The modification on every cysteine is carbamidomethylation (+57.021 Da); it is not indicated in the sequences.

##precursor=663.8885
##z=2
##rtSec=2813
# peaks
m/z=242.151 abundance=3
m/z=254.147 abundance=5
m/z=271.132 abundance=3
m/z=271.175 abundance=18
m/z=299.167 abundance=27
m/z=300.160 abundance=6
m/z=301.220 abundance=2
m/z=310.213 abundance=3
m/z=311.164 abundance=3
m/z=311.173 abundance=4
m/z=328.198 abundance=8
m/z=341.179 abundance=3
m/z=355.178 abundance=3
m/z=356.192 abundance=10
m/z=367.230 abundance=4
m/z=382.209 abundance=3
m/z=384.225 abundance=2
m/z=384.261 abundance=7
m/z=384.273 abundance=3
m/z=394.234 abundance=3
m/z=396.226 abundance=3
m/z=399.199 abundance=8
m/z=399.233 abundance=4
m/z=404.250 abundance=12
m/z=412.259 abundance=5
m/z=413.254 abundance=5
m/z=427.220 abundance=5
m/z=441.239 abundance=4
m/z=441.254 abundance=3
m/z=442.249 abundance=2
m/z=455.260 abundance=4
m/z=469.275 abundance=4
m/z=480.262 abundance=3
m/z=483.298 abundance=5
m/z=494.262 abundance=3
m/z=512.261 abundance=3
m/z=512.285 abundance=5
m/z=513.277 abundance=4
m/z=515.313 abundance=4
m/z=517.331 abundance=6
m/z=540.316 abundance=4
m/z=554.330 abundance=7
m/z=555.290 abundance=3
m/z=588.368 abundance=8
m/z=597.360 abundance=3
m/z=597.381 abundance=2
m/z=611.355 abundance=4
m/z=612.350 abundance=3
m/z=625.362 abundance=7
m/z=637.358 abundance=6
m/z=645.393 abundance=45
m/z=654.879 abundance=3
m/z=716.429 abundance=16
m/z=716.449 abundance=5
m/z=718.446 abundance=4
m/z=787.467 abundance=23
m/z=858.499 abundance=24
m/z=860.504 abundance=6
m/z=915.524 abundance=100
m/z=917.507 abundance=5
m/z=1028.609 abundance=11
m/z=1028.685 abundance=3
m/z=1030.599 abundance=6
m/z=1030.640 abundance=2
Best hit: GGALIGAAAGALLGSK [99%]
Calculated mass: 1325.7667 Da
Mass error: -3.2 ppm
Bond coverage: 9 of 15
Species: Caulobacter vibrioides
Measured neutral mass: 1325.762 Da
Specificity: one end was not made by the enzyme
Residues whose order the peaks leave open: G1-L4, L13-K16
Assignments:
mz,ion
242.15,internal GAL
271.18,a4
299.17,b4
384.26,a5
394.23,y9++
404.25,y4
412.26,b5
469.28,b6
517.33,y5
540.32,b7
588.37,y6
611.36,b8
645.39,y7
654.88,prec-H2O++
716.43,y8
787.47,y9
858.50,y10
915.52,y11
1028.61,y12

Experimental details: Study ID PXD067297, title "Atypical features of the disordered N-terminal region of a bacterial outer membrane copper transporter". Sample organism: Caulobacter vibrioides NA1000. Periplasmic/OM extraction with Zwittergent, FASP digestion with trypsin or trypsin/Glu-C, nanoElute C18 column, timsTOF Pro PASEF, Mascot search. Sample conditions: strain: NA1000; medium: PYE. The proteins had been digested by trypsin. The mass spectrometer used for acquisition was timsTOF Pro.